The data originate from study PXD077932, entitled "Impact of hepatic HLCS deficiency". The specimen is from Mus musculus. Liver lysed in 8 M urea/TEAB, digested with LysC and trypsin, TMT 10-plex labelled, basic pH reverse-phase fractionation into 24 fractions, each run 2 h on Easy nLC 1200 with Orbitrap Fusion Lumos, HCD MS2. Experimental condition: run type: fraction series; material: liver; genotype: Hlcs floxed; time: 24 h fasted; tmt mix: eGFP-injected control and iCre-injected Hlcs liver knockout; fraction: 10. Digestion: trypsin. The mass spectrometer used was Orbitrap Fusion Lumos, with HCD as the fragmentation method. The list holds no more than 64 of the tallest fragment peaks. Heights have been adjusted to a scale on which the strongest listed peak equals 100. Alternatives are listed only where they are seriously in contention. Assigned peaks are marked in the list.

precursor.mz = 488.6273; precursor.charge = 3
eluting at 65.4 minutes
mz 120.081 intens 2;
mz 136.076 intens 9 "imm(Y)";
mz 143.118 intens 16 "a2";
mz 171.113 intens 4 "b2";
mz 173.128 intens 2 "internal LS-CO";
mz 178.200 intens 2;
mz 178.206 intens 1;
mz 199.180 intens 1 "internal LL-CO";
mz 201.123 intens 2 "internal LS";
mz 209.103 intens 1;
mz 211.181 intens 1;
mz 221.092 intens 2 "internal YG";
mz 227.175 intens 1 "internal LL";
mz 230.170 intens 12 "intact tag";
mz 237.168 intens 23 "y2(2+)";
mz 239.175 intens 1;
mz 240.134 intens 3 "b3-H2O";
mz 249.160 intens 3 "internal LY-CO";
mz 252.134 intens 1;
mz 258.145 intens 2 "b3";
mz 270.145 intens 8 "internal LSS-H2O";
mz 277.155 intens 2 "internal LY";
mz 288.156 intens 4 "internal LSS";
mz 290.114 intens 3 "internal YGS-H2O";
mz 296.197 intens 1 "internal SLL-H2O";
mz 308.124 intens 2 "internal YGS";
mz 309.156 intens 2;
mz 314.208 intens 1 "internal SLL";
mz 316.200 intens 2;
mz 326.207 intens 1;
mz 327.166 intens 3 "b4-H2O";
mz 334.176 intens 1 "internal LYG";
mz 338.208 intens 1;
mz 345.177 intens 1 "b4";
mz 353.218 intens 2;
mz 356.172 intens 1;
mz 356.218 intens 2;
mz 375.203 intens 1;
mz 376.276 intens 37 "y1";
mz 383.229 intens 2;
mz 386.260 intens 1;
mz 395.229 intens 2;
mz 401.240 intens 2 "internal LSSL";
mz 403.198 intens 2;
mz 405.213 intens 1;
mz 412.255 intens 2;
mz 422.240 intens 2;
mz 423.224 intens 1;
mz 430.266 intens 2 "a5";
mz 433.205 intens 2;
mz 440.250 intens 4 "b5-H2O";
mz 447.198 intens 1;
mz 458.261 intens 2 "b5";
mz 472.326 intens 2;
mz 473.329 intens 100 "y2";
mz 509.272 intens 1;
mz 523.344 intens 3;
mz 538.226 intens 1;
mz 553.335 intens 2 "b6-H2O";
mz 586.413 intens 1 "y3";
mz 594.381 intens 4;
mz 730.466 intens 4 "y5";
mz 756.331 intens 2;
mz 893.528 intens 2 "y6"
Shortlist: {"GLSSLLYGSIPK[TMT6plex]": "99%"}
Modified residues: a TMT 6/10/11-plex tag on K12; Formula: C65[13C]4H115N14[15N]O19; Precursor error: +0.2 ppm; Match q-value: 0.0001; Neutral mass: 1462.860 Da